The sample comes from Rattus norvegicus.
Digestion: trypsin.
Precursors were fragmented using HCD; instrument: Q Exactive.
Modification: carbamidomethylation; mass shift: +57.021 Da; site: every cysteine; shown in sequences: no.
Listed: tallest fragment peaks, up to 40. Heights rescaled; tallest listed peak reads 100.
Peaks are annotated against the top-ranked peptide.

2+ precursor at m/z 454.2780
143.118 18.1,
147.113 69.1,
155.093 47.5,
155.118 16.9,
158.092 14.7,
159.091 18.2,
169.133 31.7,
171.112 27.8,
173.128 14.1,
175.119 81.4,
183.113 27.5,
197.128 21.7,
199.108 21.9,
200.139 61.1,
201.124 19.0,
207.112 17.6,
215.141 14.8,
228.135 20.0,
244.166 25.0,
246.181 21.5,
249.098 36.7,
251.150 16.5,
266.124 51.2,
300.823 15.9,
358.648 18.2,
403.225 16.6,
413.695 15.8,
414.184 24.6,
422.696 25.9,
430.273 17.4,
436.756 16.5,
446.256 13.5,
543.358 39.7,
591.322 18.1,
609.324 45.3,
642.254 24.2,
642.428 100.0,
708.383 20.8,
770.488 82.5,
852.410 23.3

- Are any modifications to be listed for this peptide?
  No, there is none to report.

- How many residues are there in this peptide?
  Its length is 8 residues.

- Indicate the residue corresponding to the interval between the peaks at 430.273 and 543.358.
  The match is leucine or isoleucine (L/I): gap 113.085, residue mass 113.084.

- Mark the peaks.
  175.119 y1
430.273 y4
543.358 y5
642.428 y6
770.488 y7
266.124 b2
158.092 y1-NH3
249.098 b2-NH3

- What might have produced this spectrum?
  #1 HQVLAALR - 99%

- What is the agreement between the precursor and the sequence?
  Against the calculated m/z of 454.2772, the error is +1.7 ppm.

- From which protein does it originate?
  Regulator of MON1-CCZ1 complex (Rmc1, Q5PPI8), residues 573 to 580.